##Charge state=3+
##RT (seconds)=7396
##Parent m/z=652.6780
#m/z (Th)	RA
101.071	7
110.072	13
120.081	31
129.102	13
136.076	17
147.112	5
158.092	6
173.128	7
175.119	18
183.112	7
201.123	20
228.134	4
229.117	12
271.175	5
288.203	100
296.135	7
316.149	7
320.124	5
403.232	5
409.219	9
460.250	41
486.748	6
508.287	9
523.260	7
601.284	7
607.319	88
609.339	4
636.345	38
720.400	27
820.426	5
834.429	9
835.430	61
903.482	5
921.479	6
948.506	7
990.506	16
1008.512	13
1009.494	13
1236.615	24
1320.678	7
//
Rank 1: GAVGTHLPTSSLDIFGDLR
Confidence: very high, 99%
Modified residues: none | Elemental formula: C86H138N24O28 | Calculated mass: 1955.0112 Da | Error: +0.5 ppm | Cleavages seen: 12 of 18 | Protein match: Signal peptidase complex catalytic subunit SEC11C (Sec11c, Q9D8V7) | Precursor neutral mass: 1955.012 Da | Termini: one end was not made by the enzyme
Interpreted peaks: {"101.071": "a2+", "110.072": "imm(H)", "120.081": "imm(F)", "158.092": "y1-NH3+", "173.128": "internal-SL-CO", "175.119": "y1+", "183.112": "internal-SL-H2O", "201.123": "internal-SL", "228.134": "b3+", "229.117": "internal-LD", "271.175": "y2-NH3+", "288.203": "y2+", "296.135": "internal-GTH", "316.149": "internal-SLD", "320.124": "internal-FGD", "403.232": "y3+", "409.219": "internal-GTHL", "460.250": "y4+", "523.260": "b6+", "601.284": "internal-PTSSLD", "607.319": "y5+", "636.345": "b7+", "720.400": "y6+", "835.430": "y7+", "921.479": "b10+", "948.506": "y8+", "990.506": "b11-H2O+", "1008.512": "b11+", "1236.615": "b13+", "1320.678": "y12+"}

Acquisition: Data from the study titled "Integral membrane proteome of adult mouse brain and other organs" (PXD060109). The analysed material came from Mus musculus. Sample details: genotype: wild type; material: spleen; extract: integral membrane fraction (carbonate-extracted); time: adult. The protein sample was treated with trypsin for digestion.